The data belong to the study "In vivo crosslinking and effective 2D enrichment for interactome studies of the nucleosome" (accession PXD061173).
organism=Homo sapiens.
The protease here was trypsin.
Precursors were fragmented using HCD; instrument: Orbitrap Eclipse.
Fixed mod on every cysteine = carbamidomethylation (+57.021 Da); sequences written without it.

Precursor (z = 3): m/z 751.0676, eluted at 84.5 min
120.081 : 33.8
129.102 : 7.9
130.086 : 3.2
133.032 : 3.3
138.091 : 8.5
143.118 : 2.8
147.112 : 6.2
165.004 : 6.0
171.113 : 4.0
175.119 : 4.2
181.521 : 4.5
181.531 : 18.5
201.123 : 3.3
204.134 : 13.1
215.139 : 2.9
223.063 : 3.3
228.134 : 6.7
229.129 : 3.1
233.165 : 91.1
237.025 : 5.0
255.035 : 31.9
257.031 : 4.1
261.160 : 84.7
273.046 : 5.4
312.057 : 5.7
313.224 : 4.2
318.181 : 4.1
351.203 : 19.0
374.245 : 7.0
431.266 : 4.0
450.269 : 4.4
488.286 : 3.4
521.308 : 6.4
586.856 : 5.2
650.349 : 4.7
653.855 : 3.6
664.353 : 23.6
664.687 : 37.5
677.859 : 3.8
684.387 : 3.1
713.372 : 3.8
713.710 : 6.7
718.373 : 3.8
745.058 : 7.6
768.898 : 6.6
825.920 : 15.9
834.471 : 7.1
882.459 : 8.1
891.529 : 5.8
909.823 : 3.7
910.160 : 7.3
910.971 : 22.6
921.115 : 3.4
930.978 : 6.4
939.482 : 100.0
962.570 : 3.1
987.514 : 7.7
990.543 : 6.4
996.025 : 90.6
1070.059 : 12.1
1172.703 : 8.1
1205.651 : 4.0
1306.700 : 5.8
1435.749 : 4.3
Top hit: LFIGGLNTETNEKALEAVFGK
Confidence: confident, 99%
Bonds covered: 18 of 20
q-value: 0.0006
Source protein: RNA-binding motif protein, X chromosome (RBMX, P38159)
Taxon: Homo sapiens
Residues whose order the peaks leave open: N11-E12, A14-L15
Annotation: 120.081 F immonium | 129.102 y1-H2O | 130.086 y1-NH3 | 143.118 int IG-CO | 147.112 y1 | 171.113 int IG | 204.134 y2 | 228.134 int LN | 233.165 a2 | 261.160 b2 | 313.224 int KAL | 318.181 int FIG | 351.203 y3 | 374.245 b3 | 431.266 b4 | 450.269 y4 | 488.286 b5 | 521.308 y5 | 650.349 y6 | 653.855 y12²⁺ | 664.353 y19³⁺ | 664.687 y19³⁺ isotope | 713.372 y20³⁺ | 713.710 y20³⁺ isotope | 718.373 y13²⁺ | 768.898 y14²⁺ | 825.920 y15²⁺ | 834.471 y8 | 882.459 y16²⁺ | 910.971 y17²⁺ | 930.978 y18-NH3²⁺ | 939.482 y18²⁺ | 962.570 y9 | 987.514 y19-NH3²⁺ | 996.025 y19²⁺ | 1205.651 y11 | 1306.700 y12 | 1435.749 y13